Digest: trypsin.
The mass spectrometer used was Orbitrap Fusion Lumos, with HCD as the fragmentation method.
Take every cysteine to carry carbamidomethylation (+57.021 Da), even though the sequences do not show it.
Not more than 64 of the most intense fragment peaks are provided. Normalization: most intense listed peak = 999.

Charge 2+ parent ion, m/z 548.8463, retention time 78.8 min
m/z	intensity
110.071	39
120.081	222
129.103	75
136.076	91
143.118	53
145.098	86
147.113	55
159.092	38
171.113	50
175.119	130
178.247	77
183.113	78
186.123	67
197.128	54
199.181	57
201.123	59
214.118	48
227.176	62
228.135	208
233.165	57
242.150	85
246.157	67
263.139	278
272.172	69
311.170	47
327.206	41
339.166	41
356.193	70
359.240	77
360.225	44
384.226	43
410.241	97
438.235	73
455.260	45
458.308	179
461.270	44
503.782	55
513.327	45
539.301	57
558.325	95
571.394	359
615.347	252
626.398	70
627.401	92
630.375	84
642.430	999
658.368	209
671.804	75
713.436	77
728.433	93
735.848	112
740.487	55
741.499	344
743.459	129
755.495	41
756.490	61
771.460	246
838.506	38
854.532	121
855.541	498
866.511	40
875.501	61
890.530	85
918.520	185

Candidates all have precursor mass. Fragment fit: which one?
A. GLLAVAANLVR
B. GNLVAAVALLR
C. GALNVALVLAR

(C)

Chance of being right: 99%
Interpreted peaks:
m/z 143.12: internal-VA-CO
m/z 171.11: internal-VA
m/z 175.12: y1
m/z 186.12: internal-NV-CO
m/z 214.12: internal-NV
m/z 228.14: internal-LN
m/z 242.15: b3
m/z 246.16: y2
m/z 339.17: b4-NH3
m/z 356.19: b4
m/z 359.24: y3
m/z 438.24: b5-NH3
m/z 455.26: b5
m/z 458.31: y4
m/z 571.39: y5
m/z 642.43: y6
m/z 741.50: y7
m/z 855.54: y8
Another precursor seems to contribute: RPIGSFIFLGPTGVGK (3+, m/z 549.32): y1 147.11, y4 360.23, y5 461.27, y6 558.33, y7 615.35, b6 658.37, y8 728.43, y9 875.50, b8 918.52